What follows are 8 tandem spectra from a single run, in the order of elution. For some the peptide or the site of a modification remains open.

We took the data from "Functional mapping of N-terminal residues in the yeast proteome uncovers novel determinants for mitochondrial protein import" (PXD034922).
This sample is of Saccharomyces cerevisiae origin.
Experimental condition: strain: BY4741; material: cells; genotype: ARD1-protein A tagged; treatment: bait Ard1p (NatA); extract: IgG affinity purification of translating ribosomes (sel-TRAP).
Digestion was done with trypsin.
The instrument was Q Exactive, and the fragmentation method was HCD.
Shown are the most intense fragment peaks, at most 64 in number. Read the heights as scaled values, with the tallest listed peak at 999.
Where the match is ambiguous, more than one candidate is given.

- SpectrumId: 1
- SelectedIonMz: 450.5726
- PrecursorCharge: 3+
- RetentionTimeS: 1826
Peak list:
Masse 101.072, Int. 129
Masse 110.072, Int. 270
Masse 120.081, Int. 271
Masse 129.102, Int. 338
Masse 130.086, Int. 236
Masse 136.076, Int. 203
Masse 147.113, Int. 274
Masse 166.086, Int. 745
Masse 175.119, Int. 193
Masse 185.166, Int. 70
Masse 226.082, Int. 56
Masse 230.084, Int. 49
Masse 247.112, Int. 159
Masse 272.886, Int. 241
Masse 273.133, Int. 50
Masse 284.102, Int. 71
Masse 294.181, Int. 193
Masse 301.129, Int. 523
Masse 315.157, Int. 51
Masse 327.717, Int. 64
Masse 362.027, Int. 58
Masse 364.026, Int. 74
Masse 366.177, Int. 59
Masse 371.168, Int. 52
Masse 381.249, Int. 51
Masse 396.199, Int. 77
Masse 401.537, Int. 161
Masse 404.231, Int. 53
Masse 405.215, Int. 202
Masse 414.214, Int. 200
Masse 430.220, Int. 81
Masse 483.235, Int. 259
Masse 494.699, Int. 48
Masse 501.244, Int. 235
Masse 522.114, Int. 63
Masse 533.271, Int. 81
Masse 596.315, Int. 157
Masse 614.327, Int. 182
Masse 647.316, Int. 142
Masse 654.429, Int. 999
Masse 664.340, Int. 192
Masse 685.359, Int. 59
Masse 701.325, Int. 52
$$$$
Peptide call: YHLSLANQQFK isolated at M+1
Chance of being right: 99%
Alternatives: none in contention
Mods: none
Chemical formula: C62H93N17O17
Monoisotopic mass: 1347.6935 Da
Share of listed intensity explained: 57%
Protein match: Activator of SKN7 protein 10 (ASK10, P48361)
Protein positions: 264-274
Order taken from the database: Y1-H2, N7-Q9
Annotated peaks: [(301.13, "b2"), (129.10, "y1-H2O"), (147.11, "y1"), (120.08, "imm. F"), (110.07, "imm. H"), (483.24, "b4-H2O"), (130.09, "y1-NH3"), (501.24, "b4"), (136.08, "imm. Y"), (405.22, "y3-NH3"), (414.21, "b3"), (294.18, "y2"), (664.34, "y5"), (614.33, "b5"), (596.32, "b5-H2O"), (647.32, "y5-NH3"), (101.07, "imm. Q"), (533.27, "y4-NH3"), (396.20, "b3-H2O"), (685.36, "b6"), (404.23, "y3-H2O"), (371.17, "int(NQQ)"), (273.13, "a2")]

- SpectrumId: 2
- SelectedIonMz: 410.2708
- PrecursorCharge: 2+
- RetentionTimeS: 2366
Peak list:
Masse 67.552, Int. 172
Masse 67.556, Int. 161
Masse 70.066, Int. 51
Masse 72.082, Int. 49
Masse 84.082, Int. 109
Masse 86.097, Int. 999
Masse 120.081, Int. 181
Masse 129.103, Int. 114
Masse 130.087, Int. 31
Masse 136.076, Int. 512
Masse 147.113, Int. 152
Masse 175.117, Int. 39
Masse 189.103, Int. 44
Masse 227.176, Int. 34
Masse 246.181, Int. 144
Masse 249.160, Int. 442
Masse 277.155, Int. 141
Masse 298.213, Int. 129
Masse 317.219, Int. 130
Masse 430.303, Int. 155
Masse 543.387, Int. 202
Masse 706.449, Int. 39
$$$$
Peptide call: LYIIAVK
Chance of being right: 99%
Alternatives: none in contention
Mods: none
Chemical formula: C41H70N8O9
Monoisotopic mass: 818.5266 Da
Share of listed intensity explained: 84%
Protein match: Large ribosomal subunit protein uL14A (RPL23A, P0CX41)
Protein positions: 34-40
Order taken from the database: none
Annotated peaks: [(86.10, "imm. L/I"), (136.08, "imm. Y"), (249.16, "a2"), (543.39, "y5"), (430.30, "y4"), (147.11, "y1"), (246.18, "y2"), (277.16, "b2"), (317.22, "y3"), (298.21, "int(IIA)"), (129.10, "y1-H2O"), (84.08, "imm. K-NH3"), (72.08, "imm. V"), (706.45, "y6"), (227.18, "int(II)"), (130.09, "y1-NH3")]

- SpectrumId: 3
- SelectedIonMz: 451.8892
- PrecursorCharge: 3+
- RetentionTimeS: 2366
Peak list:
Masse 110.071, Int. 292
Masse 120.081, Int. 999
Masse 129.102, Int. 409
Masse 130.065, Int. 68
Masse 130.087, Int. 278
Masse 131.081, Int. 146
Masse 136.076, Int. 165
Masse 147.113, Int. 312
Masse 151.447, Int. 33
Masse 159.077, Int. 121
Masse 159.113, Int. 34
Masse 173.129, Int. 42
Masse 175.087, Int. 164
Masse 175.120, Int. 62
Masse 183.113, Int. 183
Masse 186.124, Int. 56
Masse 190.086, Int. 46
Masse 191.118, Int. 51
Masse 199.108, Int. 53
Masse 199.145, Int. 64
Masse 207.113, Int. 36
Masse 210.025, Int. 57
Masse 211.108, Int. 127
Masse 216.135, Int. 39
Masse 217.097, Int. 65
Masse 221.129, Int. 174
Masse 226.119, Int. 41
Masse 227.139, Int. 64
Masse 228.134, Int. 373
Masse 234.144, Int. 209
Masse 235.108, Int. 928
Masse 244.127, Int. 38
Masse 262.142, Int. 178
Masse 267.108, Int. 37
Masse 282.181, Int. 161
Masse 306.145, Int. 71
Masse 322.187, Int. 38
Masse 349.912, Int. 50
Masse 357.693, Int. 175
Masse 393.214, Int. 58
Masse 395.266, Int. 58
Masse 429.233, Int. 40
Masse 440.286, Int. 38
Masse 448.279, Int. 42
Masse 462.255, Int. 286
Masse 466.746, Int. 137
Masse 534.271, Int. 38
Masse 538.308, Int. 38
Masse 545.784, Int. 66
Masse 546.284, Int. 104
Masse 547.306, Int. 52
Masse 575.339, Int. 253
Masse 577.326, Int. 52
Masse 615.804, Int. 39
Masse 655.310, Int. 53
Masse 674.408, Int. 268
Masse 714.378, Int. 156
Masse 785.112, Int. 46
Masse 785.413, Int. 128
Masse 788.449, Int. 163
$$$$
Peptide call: DFSAFAHETISK isolated at M+1
Chance of being right: 99%
Alternatives: none in contention
Mods: none
Chemical formula: C61H89N15O20
Monoisotopic mass: 1351.6408 Da
Share of listed intensity explained: 56%
Protein match: Nucleolar pre-ribosomal-associated protein 1 (URB1, P34241)
Protein positions: 1072-1083
Order taken from the database: D1-F2, S3-A4, T9-I10
Annotated peaks: [(120.08, "imm. F"), (235.11, "a2"), (129.10, "y1-H2O"), (147.11, "y1"), (110.07, "imm. H"), (130.09, "y1-NH3"), (234.14, "y2"), (357.69, "y6(2+)"), (714.38, "y6"), (131.08, "int(SA-CO)"), (466.75, "y8(2+)"), (785.41, "y7"), (159.08, "int(SA)"), (546.28, "y10(2+) iso1"), (306.15, "int(FSA)"), (545.78, "y10(2+)"), (393.21, "y7(2+)"), (577.33, "y5"), (448.28, "y4"), (216.14, "y2-H2O"), (267.11, "int(HE)")]

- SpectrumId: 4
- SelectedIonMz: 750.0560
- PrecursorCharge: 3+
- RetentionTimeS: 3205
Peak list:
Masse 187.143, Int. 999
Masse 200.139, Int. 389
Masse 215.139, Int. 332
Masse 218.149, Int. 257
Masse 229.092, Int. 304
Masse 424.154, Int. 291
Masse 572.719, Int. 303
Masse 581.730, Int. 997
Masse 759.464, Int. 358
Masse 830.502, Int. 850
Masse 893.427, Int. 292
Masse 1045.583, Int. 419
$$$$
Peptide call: NNETNVAGSTTISQADLSLLAK isolated at M+1
Chance of being right: 60%
Alternatives: other 40%
Annotated peaks: [(830.50, "y8"), (1045.58, "y10"), (200.14, "y2-H2O"), (759.46, "y7"), (229.09, "b2"), (218.15, "y2")]

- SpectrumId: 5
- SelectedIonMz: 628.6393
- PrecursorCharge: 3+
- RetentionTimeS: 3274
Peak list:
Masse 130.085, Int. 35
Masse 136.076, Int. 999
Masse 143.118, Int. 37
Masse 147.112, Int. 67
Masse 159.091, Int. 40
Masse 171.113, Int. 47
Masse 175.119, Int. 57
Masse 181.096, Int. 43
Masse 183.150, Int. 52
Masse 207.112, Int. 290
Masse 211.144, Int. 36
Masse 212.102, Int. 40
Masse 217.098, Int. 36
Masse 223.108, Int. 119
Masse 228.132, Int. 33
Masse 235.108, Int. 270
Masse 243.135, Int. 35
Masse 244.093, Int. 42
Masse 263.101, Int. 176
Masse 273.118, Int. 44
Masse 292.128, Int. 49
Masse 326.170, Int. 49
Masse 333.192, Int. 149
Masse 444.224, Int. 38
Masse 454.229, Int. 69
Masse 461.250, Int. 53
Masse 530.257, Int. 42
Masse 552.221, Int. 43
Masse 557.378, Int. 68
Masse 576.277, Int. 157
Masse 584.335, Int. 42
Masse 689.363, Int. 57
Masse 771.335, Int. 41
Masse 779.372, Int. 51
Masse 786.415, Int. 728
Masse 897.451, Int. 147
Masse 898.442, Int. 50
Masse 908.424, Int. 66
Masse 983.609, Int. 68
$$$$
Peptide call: FDASANLSYQPIDQWK isolated at M+1
Chance of being right: 90%
Alternatives: none in contention
Mods: none
Chemical formula: C86H123N21O27
Monoisotopic mass: 1881.8897 Da
Share of listed intensity explained: 74%
Protein match: Eukaryotic translation initiation factor 3 subunit C (NIP1, P32497)
Protein positions: 304-319
Order taken from the database: F1-D2, A3-Q10
Annotated peaks: [(136.08, "imm. Y"), (786.42, "y6"), (235.11, "a2"), (263.10, "b2"), (576.28, "y4"), (333.19, "y2"), (897.45, "y7-NH3"), (454.23, "int(QPID)"), (147.11, "y1"), (689.36, "y5"), (461.25, "y3"), (183.15, "int(PI-CO)"), (326.17, "int(PID)"), (292.13, "int(YQ)"), (273.12, "int(SAN)"), (244.09, "int(DQ)"), (159.09, "imm. W"), (444.22, "y3-NH3"), (211.14, "int(PI)"), (130.09, "y1-NH3"), (228.13, "int(NL)")]

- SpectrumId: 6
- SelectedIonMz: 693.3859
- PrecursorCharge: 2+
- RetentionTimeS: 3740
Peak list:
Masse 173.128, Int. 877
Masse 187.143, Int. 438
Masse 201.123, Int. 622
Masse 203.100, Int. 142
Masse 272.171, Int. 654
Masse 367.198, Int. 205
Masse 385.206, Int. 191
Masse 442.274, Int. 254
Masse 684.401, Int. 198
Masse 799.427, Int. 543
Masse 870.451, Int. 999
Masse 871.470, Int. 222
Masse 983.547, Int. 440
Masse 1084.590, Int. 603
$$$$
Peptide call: SLTTLADELGLPR
Chance of being right: 99%
Alternatives: none in contention
Mods: none
Chemical formula: C60H104N16O21
Monoisotopic mass: 1384.7562 Da
Share of listed intensity explained: 71%
Protein match: Poly(A) ribonuclease POP2 (POP2, P39008)
Protein positions: 372-384
Order taken from the database: S1-L2, L5-A6, E8-L9, G10-L11, P12-R13
Annotated peaks: [(173.13, "a2"), (272.17, "y2"), (201.12, "b2"), (1084.59, "y10"), (799.43, "y7"), (983.55, "y9"), (442.27, "y4"), (684.40, "y6"), (385.21, "b4-H2O"), (203.10, "int(TT)")]

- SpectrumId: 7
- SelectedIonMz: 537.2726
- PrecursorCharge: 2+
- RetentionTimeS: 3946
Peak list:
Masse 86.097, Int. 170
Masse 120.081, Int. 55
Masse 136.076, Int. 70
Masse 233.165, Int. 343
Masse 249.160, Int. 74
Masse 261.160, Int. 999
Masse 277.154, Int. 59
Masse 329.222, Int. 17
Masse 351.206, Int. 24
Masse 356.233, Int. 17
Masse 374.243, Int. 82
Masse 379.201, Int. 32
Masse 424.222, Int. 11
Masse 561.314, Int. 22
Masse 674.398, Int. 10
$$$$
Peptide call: no confident match

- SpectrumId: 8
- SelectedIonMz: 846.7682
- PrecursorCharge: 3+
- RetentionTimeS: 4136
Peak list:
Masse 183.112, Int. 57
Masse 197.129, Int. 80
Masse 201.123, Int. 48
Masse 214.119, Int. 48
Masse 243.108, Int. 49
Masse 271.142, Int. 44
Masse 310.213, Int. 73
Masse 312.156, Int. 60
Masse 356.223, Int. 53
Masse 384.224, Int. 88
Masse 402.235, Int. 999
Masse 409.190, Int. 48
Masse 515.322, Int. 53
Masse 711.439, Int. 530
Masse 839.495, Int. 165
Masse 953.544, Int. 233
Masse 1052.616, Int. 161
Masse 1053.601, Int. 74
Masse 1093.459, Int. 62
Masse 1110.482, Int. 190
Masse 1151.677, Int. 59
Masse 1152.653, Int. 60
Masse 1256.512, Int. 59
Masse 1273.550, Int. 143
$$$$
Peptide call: VTEEFNFDQYIVVNGAPVIPSAK isolated at M+1
Chance of being right: 90%
Alternatives: none in contention
Mods: none
Chemical formula: C117H177N27O36
Monoisotopic mass: 2536.2850 Da
Share of listed intensity explained: 96%
Protein match: Eukaryotic translation initiation factor 3 subunit B (PRT1, P06103)
Protein positions: 69-91
Order taken from the database: V1-T2, E3-Q9, G15-A16, P17-V18, P20-K23
Annotated peaks: [(402.24, "y4"), (711.44, "y7"), (953.54, "y10"), (1110.48, "b9"), (839.50, "y9"), (1052.62, "y11"), (1273.55, "b10"), (384.22, "y4-H2O"), (197.13, "int(PV)"), (310.21, "int(PVI)"), (1093.46, "b9-NH3"), (312.16, "b3-H2O"), (1151.68, "y12"), (1256.51, "b10-NH3"), (183.11, "b2-H2O"), (356.22, "y7(2+)"), (515.32, "y5"), (243.11, "int(NGA)"), (214.12, "int(VN)"), (409.19, "int(FNF)"), (201.12, "b2"), (271.14, "int(VNG)")]